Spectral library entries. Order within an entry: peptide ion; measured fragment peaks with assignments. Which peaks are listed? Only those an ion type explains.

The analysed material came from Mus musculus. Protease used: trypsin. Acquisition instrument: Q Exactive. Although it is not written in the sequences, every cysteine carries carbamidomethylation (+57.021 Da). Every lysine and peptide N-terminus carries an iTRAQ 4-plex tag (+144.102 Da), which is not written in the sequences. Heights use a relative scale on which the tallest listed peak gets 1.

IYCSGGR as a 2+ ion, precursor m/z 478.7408
[112.087]=0.106 imm(R-17)
[133.043]=0.120 imm(C(cam))
[136.076]=0.259 imm(Y)
[145.061]=0.024 int SG
[145.108]=0.443 cleaved tag
[157.108]=0.027 y1-18
[158.092]=0.345 y1-17
[175.119]=0.316 y1
[202.082]=0.029 int SGG
[215.114]=0.120 y2-17
[220.075]=0.046 int CS-28
[230.198]=0.119 a1
[232.140]=0.035 y2
[248.069]=0.068 int CS
[258.193]=0.149 b1
[272.135]=0.125 y3-17
[287.081]=0.069 int CSG-18
[289.162]=0.108 y3
[296.106]=0.033 int YC-28
[305.091]=0.073 int CSG
[324.101]=0.155 int YC
[359.167]=0.190 y4-17
[362.113]=0.056 int CSGG
[376.193]=0.189 y4
[411.133]=0.038 int YCS
[421.255]=0.059 b2
[519.198]=0.174 y5-17
[536.224]=0.286 y5
[553.293]=0.046 a3
[581.289]=0.038 b3
[650.309]=0.030 b4-18
[682.262]=0.087 y6-17
[699.288]=1.000 y6
Reliability: secure

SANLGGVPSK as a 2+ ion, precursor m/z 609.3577
[145.108]=0.231 cleaved tag
[204.145]=0.064 a1
[228.134]=0.030 int NL
[232.140]=0.159 b1
[291.214]=0.425 y1
[303.178]=0.083 b2
[378.247]=0.149 y2
[389.228]=0.079 a3
[417.221]=0.383 b3
[457.287]=0.075 y3-18
[475.300]=1.000 y3
[502.310]=0.123 a4
[530.306]=0.146 b4
[574.370]=0.040 y4
[587.325]=0.108 b5
[600.839]=0.052 p-17^2
[627.323]=0.029 b6-17
[631.391]=0.048 y5
[644.349]=0.229 b6
[688.410]=0.149 y6
[715.425]=0.054 a7
[743.417]=0.084 b7
[801.496]=0.036 y7
Reliability: secure